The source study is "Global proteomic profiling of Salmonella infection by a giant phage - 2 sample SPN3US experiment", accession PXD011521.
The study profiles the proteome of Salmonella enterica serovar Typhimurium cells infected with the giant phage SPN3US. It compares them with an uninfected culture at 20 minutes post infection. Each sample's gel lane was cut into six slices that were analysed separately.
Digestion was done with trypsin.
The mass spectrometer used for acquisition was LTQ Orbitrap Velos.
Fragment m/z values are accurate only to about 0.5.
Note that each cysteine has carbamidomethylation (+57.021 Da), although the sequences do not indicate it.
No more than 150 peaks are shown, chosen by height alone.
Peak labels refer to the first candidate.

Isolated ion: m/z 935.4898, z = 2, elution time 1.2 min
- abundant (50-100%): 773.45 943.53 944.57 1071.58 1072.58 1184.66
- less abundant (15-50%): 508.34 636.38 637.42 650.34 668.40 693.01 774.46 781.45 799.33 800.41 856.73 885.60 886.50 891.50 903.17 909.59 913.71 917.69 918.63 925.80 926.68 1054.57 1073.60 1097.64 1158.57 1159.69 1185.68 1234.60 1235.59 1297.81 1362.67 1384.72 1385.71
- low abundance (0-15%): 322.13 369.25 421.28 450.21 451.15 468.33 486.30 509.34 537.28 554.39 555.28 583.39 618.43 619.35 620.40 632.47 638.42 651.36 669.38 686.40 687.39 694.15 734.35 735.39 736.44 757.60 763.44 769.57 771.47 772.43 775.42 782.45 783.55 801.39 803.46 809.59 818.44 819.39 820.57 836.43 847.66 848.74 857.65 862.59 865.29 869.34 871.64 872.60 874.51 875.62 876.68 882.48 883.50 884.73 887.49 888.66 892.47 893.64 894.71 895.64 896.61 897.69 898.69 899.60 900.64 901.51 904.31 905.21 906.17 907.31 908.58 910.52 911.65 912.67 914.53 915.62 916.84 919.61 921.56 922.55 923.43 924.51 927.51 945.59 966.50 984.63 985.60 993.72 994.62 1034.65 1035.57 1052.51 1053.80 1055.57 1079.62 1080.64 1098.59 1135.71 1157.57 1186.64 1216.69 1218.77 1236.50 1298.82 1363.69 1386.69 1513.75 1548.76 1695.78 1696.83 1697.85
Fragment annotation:
1071.58 → y9+
943.53 → y8+
773.45 → y6+
1184.66 → y10+
1072.58 → y9+ isotope
944.57 → y8+ isotope
926.68 → precursor-H2O++
856.73 → y15++
1185.68 → y10+ isotope
636.38 → y5+
774.46 → y6+ isotope
1234.60 → b12+
1384.72 → y12+
508.34 → y4+
668.40 → b7-H2O+
1362.67 → b13+
1385.71 → y12+ isotope
781.45 → b8-H2O+
1235.59 → b12+ isotope
886.50 → y7+
1054.57 → y9-NH3+
637.42 → y5+ isotope
1097.64 → b11+
693.01 → y12++
1297.81 → y11+
1055.57 → y9-NH3+ isotope
1079.62 → b11-H2O+
509.34 → y4+ isotope
1363.69 → b13+ isotope
1548.76 → b15+
782.45 → b8-H2O+ isotope
1298.82 → y11+ isotope
686.40 → b7+
757.60 → y13++
984.63 → b10+
619.35 → y5-NH3+
887.49 → y7+ isotope
1695.78 → b16+
486.30 → b5+
1080.64 → b11-H2O+ isotope
1696.83 → b16+ isotope
669.38 → b7-H2O+ isotope
618.43 → y5-H2O+
1513.75 → y13+
985.60 → b10+ isotope
322.13 → y2+
1216.69 → b12-H2O+
771.47 → a8+
1098.59 → b11+ isotope
421.28 → y3+
966.50 → b10-H2O+
Candidates: {"TGPTESLIQGLHQSVFR": 0.99}
Modified residues: none
Theoretical neutral mass: 1868.9745 Da
Error: -5.0 ppm
Share of listed intensity explained: 55%
Bonds covered: 14 of 16
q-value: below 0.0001
Neutral mass: 1868.965 Da
Residues whose order the peaks leave open: T1-G2, P3-T4